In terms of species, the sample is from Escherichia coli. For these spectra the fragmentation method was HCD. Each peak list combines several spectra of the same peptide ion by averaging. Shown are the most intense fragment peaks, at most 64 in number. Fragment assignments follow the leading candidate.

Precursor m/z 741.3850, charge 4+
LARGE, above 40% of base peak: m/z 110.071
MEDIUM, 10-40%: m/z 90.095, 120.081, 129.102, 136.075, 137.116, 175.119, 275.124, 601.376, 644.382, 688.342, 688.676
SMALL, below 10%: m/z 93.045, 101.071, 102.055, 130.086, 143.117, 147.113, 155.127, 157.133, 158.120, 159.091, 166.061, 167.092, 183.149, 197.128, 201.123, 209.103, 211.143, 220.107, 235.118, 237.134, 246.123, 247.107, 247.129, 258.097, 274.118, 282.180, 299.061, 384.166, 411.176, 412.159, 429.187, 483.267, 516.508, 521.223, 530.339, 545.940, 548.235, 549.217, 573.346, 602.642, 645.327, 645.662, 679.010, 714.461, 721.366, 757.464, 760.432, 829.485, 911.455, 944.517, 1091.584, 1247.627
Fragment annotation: y1 +R at 175.119, y4 +QKV at 530.339, y5 +A at 601.376, y6 +I at 714.461, y7 +D at 829.485, y8 +D at 944.517, y9 +F at 1091.584, b3 +QYH at 429.187, b2-18 at 274.118, b3-18 at 411.176, b3-17 at 412.159, b4-18 at 548.235, b4-17 at 549.217, a1 at 101.071, internal PL-28 at 183.149, internal PL at 211.143, internal HP at 235.118, internal HH-28 at 247.129, internal HH at 275.124, internal PLA at 282.180, immonium H at 110.071, immonium F at 120.081, immonium Y at 136.075
Best hit: QYHHPLAIHLDHHT[Carbamyl]KFDDIAQKVR (0.90)
Chemical formula: C133H200N42O36
Theoretical neutral mass: 2961.5110 Da
Intensity explained: 47%
Protein match: D-tagatose-1,6-bisphosphate aldolase subunit GatY (gatY, P0C8J6)
Location: 72-95
Order taken from the database: Q1-H3, H4-K15, Q21-V23